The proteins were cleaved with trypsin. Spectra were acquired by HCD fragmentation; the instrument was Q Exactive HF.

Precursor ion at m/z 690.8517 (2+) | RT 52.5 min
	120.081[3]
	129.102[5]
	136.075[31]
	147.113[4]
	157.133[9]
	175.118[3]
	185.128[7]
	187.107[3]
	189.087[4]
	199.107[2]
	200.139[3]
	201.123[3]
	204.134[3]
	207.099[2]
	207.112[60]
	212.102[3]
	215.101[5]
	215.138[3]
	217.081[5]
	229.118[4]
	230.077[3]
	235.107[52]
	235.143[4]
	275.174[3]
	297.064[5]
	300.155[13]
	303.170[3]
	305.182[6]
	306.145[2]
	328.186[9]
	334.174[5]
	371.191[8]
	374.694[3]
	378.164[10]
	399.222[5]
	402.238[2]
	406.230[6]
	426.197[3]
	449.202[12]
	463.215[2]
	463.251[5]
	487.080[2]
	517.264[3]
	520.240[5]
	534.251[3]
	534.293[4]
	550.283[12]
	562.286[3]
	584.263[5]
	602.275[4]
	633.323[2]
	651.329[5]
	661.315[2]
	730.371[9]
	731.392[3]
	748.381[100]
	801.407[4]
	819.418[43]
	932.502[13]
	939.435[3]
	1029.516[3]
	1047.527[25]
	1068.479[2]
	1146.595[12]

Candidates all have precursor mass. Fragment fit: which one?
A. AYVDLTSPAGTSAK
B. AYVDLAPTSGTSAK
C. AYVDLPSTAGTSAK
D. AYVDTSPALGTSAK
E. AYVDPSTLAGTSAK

The answer is B, AYVDLAPTSGTSAK. Matched b and y ions stand at 13 for A, 18 for B, 13 for C, 10 for D and 11 for E.

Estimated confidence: 0.99
Fragment assignments: {"129.102": "y1-H2O+", "136.075": "immonium Y", "147.113": "y1+", "157.133": "int. LA-CO", "185.128": "int. LA", "187.107": "int. VD-CO", "189.087": "int. TS", "199.107": "int. PT", "200.139": "y2-H2O+", "201.123": "y2-NH3+", "207.112": "a2+", "215.101": "int. VD", "229.118": "int. DL", "235.107": "b2+", "300.155": "int. DLA", "305.182": "y3+", "328.186": "int. VDL", "334.174": "b3+", "374.694": "y8++", "378.164": "int. YVD", "399.222": "int. VDLA", "406.230": "y4+", "449.202": "b4+", "463.251": "y5+", "534.293": "a5+", "550.283": "y6+", "562.286": "b5+", "633.323": "b6+", "651.329": "y7+", "730.371": "b7+", "748.381": "y8+", "801.407": "y9-H2O+", "819.418": "y9+", "932.502": "y10+", "1029.516": "y11-H2O+", "1047.527": "y11+", "1146.595": "y12+"}